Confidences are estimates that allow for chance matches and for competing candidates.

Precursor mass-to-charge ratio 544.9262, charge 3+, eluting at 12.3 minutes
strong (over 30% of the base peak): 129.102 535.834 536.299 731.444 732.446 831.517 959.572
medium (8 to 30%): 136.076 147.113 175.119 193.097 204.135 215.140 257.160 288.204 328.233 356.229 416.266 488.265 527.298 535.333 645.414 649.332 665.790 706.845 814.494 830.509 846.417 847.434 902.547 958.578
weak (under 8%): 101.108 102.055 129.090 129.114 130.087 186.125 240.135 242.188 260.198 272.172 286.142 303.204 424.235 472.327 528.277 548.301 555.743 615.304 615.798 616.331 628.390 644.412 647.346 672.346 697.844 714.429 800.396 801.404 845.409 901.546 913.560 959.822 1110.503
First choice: GYDSDHERVVGDVGK, fairly high
Formula: C68H105N21O26
Precursor error: +1.7 ppm
Bond coverage: 6 of 14
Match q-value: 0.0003
Order taken from the database: G1-Y2, S4-D5, H6-D12
Peak assignments:
129.10,y1-H2O
706.85,y13²⁺
193.10,a2
147.11,y1
136.08,imm. Y
649.33,y12²⁺
204.14,y2
665.79,b12²⁺
303.20,y3
101.11,imm. K
548.30,y10²⁺
102.06,imm. E
129.11,imm. R
697.84,y13-H2O²⁺
130.09,y1-NH3
Likely co-fragmented peptide: KGAVSTAVVVR/2 at m/z 543.84, with y1 175.12, b2 186.13, b3 257.16, b4 356.23, y4 472.33, y6 644.41, y7 731.44, y8 830.51, y9 901.55, y10 958.58

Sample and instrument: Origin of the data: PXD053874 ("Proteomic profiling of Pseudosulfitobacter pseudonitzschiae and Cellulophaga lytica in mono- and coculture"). Species in the dataset: Cellulophaga lytica and Pseudosulfitobacter pseudonitzschiae. Sample details: material: cells from agar colonies; medium: RMAR agar (1.2% agar). The digesting enzyme was trypsin. How were the spectra acquired? On Orbitrap Exploris 480, using HCD.